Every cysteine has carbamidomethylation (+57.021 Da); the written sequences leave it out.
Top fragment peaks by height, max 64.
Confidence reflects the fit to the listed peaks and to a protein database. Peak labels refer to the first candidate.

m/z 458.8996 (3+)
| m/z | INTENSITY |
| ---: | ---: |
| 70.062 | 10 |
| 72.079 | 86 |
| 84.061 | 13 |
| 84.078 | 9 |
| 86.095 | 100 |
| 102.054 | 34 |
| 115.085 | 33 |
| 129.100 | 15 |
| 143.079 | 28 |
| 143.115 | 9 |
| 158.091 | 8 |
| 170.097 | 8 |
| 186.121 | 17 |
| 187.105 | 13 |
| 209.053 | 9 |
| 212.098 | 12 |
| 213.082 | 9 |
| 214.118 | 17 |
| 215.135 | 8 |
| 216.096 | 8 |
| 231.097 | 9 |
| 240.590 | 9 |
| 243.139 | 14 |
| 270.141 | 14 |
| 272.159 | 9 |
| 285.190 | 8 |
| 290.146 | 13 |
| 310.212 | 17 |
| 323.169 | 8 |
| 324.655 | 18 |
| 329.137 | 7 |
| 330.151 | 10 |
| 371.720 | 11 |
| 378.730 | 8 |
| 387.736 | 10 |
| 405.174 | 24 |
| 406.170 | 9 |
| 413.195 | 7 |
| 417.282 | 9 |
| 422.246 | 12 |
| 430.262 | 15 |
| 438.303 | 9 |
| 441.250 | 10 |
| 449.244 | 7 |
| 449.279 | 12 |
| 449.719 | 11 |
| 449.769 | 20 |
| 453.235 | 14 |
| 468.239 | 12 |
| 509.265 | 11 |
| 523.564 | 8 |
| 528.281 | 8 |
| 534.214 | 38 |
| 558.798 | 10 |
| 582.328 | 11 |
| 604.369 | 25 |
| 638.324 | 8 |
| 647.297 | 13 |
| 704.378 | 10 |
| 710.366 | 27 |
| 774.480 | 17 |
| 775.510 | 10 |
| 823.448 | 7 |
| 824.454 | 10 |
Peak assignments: [(290.146, "y2 +DR"), (405.174, "y3 +D"), (534.214, "y4 +E"), (647.297, "y5 +I"), (509.265, "y8 2+ +KIE"), (558.798, "y9 2+ +V"), (158.091, "y1-NH3"), (468.239, "b4-H2O"), (710.366, "b6-H2O"), (823.448, "b7-H2O"), (824.454, "b7-NH3"), (102.054, "a1"), (231.097, "a2"), (72.079, "immonium V"), (86.095, "immonium L/I")]
Putative IDs:
* EEVKIEIEDDR [0.99]
Mods: none | Chemical formula: C57H95N15O24 | Explained intensity: 40% | Bond coverage: 6 of 10 | Source protein: SHSP domain-containing protein (L484_000756, W9R7P7) | Position in protein: 72-82 | Residues the ladder does not order: K4-E6, D10-R11

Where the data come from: Sample organism: Morus alba. Conditions of this sample: material: suspension culture cells; extract: total protein, phenol extraction, tryptic digest; time: 48 h. Peptides were generated by digestion with trypsin. Peptides were fragmented with CID and the spectra were recorded on 6550 iFunnel Q-TOF LC/MS.